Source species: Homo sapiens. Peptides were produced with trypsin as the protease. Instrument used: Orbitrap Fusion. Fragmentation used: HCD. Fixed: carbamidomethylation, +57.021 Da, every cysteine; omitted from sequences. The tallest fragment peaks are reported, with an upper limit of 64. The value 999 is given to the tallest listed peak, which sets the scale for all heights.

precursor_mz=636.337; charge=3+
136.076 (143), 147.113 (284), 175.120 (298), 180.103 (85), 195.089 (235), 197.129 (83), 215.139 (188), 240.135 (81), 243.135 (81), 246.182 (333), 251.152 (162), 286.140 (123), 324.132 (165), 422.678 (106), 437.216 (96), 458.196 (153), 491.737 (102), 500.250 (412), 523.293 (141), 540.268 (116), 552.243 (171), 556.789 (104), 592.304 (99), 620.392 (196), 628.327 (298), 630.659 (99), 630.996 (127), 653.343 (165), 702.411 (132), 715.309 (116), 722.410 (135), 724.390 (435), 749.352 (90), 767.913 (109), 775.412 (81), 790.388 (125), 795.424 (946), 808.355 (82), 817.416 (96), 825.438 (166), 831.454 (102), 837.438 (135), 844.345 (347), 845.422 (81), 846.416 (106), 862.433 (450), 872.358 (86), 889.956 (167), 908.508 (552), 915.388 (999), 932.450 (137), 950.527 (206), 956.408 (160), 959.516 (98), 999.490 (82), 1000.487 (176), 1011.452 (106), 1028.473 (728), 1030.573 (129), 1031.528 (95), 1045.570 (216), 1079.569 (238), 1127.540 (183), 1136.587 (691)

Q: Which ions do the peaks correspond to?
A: y1 175.120, y4 540.268, y5 653.343, y6 724.390, y7 795.424, y8 908.508, y9 1045.570, y9 2+ 523.293, y14 2+ 767.913, y15 2+ 825.438, y16 2+ 889.956, b7 749.352, b8 862.433, b9 999.490, b9 2+ 500.250, b10 2+ 556.789, b11 2+ 592.304, b2-H2O 240.135, b9-NH3 2+ 491.737, prec-NH3 3+ 630.659, prec-NH3 3+ 13C 630.996

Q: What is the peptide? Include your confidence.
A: KEDGFTALHLAALNNHR
Estimated probability: 99%
Another precursor seems to contribute: HGEIDYEAIVK (2+, m/z 637.33): y1 147.113, b2 195.089, y2 246.182, b3 324.132, b4 437.216, b5 552.243, b6 715.309, y6 722.410, y7 837.438, b7 844.345, b8 915.388, y8 950.527, b9 1028.473, y9 1079.569, b10 1127.540, y10 1136.587